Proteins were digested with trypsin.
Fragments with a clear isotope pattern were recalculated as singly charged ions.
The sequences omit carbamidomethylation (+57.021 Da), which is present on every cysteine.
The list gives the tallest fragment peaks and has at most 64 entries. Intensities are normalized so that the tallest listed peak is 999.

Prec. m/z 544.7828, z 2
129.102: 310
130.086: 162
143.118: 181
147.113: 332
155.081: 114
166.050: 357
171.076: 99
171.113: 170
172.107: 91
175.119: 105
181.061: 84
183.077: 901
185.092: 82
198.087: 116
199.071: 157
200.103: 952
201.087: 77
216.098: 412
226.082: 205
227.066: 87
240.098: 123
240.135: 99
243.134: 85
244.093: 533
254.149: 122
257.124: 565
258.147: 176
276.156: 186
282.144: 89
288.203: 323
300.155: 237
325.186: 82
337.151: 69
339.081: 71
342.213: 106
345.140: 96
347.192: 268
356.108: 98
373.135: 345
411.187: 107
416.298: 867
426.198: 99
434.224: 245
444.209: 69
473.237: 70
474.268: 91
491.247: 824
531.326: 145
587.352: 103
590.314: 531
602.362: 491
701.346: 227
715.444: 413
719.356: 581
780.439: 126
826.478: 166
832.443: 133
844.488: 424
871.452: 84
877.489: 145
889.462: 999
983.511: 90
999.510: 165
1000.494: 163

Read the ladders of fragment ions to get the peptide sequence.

Precursor (2+) at m/z 544.7828: neutral mass 1087.551 Da.

y ions, from the C-terminus, starting at water plus a proton (19.018):
y1 147.113: +128.095 = K
y2 276.156: +129.043 = E
y3 347.192: +71.036 = A
y4 434.224: +87.032 = S
y5 491.247: +57.023 = G
y6 590.314: +99.067 = V
y7 719.356: +129.042 = E
y8 832.443: +113.087 = L/I
y9 889.462: +57.019 = G
MH+ minus the last y ion: 199.10 = a mass that would fit A + Q

The b ions, taken from the N-terminus, build up from a proton (1.007):
b2 200.103: +199.096 = a mass that would fit A + Q
b3 257.124: +57.021 = G

Combined: [199.096 Da]GLEVGSAEK. These steps give only the mass of each gap. Mass does not tell L from I, so L stands for either.

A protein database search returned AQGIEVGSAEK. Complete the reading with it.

The gap of 199.096 is AQ, calculated 199.096.
The whole peptide comes to 1087.551 Da, against 1087.551 measured.

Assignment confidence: near certain
Peak identities: {"y1-H2O": 129.102, "y1-NH3": 130.086, "internal GI-CO": 143.118, "y1": 147.113, "internal GI": 171.113, "a2": 172.107, "b2-NH3": 183.077, "internal GSA-H2O": 198.087, "b2": 200.103, "internal AE": 201.087, "internal GSA": 216.098, "b3-NH3": 240.098, "internal IE": 243.134, "b3": 257.124, "y2-H2O": 258.147, "y2": 276.156, "internal GIE-H2O": 282.144, "internal GIE": 300.155, "internal GSAE": 345.140, "y3": 347.192, "y4": 434.224, "y5-H2O": 473.237, "y5": 491.247, "y6": 590.314, "y7-H2O": 701.346, "y7": 719.356, "y8": 832.443, "y9-H2O": 871.452, "y9": 889.462, "y10-H2O": 999.510, "y10-NH3": 1000.494}